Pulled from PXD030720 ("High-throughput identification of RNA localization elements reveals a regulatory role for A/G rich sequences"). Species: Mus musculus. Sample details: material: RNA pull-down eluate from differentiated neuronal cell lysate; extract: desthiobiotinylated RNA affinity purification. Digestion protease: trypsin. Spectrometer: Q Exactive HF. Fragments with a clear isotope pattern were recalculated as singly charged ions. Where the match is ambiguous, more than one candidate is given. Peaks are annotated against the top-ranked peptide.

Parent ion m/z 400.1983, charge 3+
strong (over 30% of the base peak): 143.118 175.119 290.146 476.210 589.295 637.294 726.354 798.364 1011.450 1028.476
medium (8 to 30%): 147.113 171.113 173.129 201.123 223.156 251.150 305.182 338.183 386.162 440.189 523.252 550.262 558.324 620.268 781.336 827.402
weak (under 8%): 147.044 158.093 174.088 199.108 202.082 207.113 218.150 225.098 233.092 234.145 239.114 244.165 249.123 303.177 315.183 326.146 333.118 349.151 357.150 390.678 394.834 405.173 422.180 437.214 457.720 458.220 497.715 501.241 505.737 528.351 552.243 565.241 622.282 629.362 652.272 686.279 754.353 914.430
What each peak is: 143.118 is a2 | 158.093 is y1-NH3 | 171.113 is b2 | 174.088 is internal NS-CO | 175.119 is y1 | 202.082 is internal NS | 223.156 is internal HI-CO | 239.114 is internal TH | 251.150 is internal HI | 290.146 is y2 | 326.146 is internal STH | 405.173 is y3 | 437.214 is internal HIAD | 440.189 is internal NSTH | 457.720 is y8++ | 476.210 is y4 | 505.737 is y9-H2O++ | 589.295 is y5 | 726.354 is y6 | 827.402 is y7 | 914.430 is y8 | 1011.450 is y9-NH3 | 1028.476 is y9
Proposed peptide: GLNSTHIADDR
Confidence: 0.99
Runners-up: none
Calculated mass: 1197.5738 Da
Precursor error: -0.6 ppm
Share of listed intensity explained: 60%
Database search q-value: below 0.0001
Taxon: Mus musculus
Measured neutral mass: 1197.573 Da